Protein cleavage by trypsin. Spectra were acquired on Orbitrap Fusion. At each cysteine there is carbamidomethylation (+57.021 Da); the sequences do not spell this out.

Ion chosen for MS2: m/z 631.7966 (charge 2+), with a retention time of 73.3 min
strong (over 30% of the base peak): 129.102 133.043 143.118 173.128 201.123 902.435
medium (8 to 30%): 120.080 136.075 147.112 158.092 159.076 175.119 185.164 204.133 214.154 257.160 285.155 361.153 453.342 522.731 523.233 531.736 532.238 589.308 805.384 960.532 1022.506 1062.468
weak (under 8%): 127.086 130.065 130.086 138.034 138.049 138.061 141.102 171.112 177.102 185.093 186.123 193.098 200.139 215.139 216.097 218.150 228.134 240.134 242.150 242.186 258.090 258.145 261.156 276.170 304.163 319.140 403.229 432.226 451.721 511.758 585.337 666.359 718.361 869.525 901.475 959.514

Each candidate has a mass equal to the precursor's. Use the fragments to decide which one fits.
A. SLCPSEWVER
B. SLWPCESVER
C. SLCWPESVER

A, that is, SLCPSEWVER.

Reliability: 99%
Labelled peaks:
133.043 → immonium C(cam)
158.092 → y1-NH3
173.128 → a2
175.119 → y1
201.123 → b2
304.163 → y2
361.153 → b3
403.229 → y3
451.721 → y7^2+
522.731 → y8-H2O^2+
531.736 → y8^2+
532.238 → y8^2+ iso1
589.308 → y4
805.384 → y6
902.435 → y7
1062.468 → y8